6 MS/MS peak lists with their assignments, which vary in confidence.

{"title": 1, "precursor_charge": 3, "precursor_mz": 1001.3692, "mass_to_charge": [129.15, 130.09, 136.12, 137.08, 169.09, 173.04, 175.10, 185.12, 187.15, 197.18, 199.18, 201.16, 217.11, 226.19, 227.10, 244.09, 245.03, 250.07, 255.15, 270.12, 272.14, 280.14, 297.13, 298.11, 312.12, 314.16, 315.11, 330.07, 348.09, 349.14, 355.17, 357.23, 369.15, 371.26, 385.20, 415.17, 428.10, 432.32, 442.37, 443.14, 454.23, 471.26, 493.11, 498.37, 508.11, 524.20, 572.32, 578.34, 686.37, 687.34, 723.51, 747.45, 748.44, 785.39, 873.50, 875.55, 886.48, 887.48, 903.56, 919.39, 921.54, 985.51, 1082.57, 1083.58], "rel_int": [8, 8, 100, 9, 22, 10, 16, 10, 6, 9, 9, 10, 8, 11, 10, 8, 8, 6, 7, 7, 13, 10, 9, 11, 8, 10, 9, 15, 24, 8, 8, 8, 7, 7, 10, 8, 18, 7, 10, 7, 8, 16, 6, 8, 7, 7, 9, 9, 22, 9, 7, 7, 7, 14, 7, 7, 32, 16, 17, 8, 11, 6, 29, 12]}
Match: unassigned

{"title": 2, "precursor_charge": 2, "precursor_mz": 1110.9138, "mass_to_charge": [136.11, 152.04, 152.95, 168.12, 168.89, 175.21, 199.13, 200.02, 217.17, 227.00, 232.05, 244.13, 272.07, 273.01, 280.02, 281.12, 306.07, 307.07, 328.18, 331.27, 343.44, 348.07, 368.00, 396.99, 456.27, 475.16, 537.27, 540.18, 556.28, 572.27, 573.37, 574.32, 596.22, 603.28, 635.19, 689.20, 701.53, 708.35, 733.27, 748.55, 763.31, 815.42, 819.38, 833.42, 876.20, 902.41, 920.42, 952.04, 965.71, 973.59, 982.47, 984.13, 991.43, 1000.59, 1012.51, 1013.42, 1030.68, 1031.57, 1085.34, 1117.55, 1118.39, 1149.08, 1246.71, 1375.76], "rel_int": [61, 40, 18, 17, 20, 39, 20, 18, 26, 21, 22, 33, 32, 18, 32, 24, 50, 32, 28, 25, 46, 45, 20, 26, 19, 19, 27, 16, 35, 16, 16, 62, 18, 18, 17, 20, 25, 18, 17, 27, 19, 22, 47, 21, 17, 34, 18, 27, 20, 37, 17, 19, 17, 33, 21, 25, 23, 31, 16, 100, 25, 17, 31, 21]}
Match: unassigned

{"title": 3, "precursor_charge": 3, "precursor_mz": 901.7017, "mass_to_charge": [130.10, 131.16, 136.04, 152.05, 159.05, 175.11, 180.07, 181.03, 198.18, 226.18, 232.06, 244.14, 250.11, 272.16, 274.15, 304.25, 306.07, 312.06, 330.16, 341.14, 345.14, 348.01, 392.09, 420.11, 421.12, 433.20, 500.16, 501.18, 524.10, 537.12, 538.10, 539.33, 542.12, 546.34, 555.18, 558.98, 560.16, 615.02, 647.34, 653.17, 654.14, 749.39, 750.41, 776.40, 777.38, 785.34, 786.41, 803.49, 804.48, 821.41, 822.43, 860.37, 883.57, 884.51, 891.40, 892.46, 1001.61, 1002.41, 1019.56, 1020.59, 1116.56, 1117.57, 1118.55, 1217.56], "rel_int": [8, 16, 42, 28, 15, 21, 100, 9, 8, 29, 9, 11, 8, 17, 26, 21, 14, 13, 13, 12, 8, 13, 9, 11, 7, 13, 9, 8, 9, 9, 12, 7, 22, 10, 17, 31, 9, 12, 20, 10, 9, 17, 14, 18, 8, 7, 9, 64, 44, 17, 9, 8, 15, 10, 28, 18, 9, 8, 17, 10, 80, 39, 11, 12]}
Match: SADAGSQKDSDDS[+79.9663]AATPQDETIEER
Chance of being right: 55%
Not ruled out: SADAGSQKDS[+79.9663]DDSAATPQDETIEER (25%); SADAGS[+79.9663]QKDSDDSAATPQDETIEER (10%); SADAGSQKDSDDSAAT[+79.9663]PQDETIEER (5%)
The fragments leave the site open.
Annotation under the best match: y9 (1116.56), y9 M+1 (1117.57), y9++ (558.98), y7 (891.40), b3 (274.15), y1 (175.11), y2 (304.25), y5 (647.34), y6 (776.40), y7 M+1 (892.46), y8 (1019.56), y14++ (821.41), a2 (131.16), b2 (159.05), y3 (433.20), y10 (1217.56), y8 M+1 (1020.59), y4 (546.34), y6 M+1 (777.38), b9 (860.37), b4 (345.14), b16-H2O++ (785.34)

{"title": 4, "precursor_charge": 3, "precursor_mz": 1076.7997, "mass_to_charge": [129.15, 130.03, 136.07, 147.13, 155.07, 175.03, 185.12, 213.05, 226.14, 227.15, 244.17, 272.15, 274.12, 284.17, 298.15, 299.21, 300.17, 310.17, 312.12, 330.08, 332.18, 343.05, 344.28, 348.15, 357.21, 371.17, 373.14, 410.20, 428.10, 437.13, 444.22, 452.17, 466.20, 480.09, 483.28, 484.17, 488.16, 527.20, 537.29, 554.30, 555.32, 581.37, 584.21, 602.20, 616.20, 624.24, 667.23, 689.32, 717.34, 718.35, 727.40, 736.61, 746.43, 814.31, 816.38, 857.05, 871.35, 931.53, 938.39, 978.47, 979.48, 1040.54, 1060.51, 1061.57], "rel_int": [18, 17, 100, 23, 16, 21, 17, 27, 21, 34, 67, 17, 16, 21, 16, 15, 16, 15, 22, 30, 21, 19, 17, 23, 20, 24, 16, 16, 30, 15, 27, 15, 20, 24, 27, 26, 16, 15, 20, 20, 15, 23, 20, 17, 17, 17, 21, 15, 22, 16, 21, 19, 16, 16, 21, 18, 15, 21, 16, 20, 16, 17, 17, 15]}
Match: not identified

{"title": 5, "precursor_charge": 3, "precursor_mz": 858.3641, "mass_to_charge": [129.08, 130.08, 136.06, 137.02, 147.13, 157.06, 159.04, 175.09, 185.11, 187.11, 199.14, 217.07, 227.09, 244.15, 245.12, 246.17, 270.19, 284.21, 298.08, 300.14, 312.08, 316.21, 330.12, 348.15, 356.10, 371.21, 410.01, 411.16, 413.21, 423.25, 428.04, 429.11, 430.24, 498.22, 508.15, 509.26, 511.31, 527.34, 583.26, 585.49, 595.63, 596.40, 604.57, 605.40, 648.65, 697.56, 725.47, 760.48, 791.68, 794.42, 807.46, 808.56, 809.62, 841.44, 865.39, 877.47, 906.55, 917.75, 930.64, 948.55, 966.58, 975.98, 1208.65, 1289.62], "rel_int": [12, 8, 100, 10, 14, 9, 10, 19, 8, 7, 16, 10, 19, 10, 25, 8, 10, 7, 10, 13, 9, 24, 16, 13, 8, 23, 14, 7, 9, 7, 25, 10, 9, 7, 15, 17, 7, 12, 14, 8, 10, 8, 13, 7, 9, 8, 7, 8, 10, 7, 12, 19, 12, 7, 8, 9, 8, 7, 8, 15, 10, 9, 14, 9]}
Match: unknown

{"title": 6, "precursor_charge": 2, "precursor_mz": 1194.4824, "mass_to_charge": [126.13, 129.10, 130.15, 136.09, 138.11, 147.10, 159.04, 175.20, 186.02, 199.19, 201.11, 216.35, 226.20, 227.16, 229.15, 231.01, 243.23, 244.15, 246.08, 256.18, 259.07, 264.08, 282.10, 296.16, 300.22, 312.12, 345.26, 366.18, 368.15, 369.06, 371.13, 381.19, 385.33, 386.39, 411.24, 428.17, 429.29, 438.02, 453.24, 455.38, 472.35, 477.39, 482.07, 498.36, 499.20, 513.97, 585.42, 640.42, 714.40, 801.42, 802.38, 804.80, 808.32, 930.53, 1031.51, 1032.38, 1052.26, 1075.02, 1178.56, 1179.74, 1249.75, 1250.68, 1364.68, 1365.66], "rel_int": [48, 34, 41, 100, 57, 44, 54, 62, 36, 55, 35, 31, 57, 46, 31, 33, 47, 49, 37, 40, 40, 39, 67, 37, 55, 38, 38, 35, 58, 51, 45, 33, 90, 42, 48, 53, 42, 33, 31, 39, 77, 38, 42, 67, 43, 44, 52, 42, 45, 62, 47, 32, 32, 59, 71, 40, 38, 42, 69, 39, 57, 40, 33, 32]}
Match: no peptide assigned

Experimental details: The sample was prepared from Mus musculus. MS used: Orbitrap Fusion Lumos. Fragment masses are of low resolution, good to about 0.5 m/z.